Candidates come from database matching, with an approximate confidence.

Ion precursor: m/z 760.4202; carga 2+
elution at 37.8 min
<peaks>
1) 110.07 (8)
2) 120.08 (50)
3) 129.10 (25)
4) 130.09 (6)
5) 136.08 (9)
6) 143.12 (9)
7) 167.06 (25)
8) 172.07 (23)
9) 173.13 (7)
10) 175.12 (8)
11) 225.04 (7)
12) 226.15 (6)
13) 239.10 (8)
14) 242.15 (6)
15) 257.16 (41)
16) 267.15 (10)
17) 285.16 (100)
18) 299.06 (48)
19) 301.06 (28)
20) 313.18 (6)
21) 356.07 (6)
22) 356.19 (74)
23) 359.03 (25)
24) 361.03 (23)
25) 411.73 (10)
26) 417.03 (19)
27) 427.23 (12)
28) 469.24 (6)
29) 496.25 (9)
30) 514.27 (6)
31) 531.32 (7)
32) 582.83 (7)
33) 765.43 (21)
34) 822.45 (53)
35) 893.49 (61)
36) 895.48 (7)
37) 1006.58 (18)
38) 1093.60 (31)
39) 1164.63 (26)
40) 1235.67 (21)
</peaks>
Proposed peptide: (carb)-AGLAASLAGPHSIVGR
Confidence: very high
Precursor error: -0.5 ppm | Cleavages seen: 10 of 15 | Protein match: Extracellular superoxide dismutase [Cu-Zn] (SOD3, P08294) | Location: 161-176 | Species: Homo sapiens
Annotation: 285.16 (b3); 356.19 (b4); 893.49 (y9); 822.45 (y8); 257.16 (a3); 1093.60 (y11); 1164.63 (y12); 172.07 (b2); 1235.67 (y13); 765.43 (y7); 1006.58 (y10); 427.23 (b5); 411.73 (y8^2); 267.15 (b3-18); 496.25 (b6-18); 175.12 (y1); 110.07 (immonium H); 582.83 (y12^2); 531.32 (y5); 313.18 (int(GLAA)); 242.15 (int(GLA)); 514.27 (b6)

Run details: organism=Homo sapiens. The sample: material: lung tissue; clinical group: adjacent non-tumor lung; method: label-free LC-MS/MS, Q Exactive, basic reversed-phase fractionation; fraction: bRPLC fraction 07. The digestion used trypsin. Peptide fragmentation: HCD.